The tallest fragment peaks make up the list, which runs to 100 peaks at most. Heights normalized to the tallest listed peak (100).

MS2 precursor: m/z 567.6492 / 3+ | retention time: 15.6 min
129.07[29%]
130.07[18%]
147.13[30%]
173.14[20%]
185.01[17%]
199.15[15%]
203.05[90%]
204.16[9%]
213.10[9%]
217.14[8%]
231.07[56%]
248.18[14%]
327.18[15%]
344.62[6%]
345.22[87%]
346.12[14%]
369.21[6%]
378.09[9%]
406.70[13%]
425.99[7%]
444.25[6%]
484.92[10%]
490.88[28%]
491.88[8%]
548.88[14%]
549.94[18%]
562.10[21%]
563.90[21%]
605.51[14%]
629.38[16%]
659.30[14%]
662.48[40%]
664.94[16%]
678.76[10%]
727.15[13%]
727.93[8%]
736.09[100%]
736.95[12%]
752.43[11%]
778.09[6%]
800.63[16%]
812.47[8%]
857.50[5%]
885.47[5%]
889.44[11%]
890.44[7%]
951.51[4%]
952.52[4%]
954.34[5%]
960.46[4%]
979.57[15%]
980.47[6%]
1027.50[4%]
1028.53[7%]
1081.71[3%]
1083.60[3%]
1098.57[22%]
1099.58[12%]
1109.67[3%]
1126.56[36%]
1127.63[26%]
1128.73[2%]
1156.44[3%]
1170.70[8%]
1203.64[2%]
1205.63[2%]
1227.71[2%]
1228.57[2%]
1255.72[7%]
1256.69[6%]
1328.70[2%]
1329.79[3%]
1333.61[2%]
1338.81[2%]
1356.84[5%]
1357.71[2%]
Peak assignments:
  129.07 y1-H2O
  147.13 y1
  173.14 y3++
  203.05 a2
  213.10 b2-H2O
  231.07 b2
  248.18 y2
  327.18 y3-H2O
  345.22 y3
  378.09 b3
  406.70 y8++
  444.25 y4
  548.88 y10++
  605.51 y11++
  629.38 b11++
  662.48 y12++
  678.76 b12++
  727.15 y13-H2O++ or b13++
  736.09 y13++
  778.09 b14++
  800.63 y14++
  812.47 y8
  889.44 b7
  890.44 b7 13C
  1338.81 b12-H2O
  1356.84 b12
  1357.71 b12 13C
Candidates, best first:
1) TEFNLRKPEAAVPTK [very strong]
Intensity explained: 58% | Bond coverage: 10 of 14 | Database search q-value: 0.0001 | Measured neutral mass: 1699.926 Da

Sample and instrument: The material is from Xenopus laevis. The sample: material: egg extract; extract: biotinylated H3.3 N-terminal tail peptide pull-down, streptavidin beads. For digestion, trypsin was used. MS instrument: Orbitrap Fusion | fragmentation: HCD. MS2 resolution: low (0.5 m/z tolerance).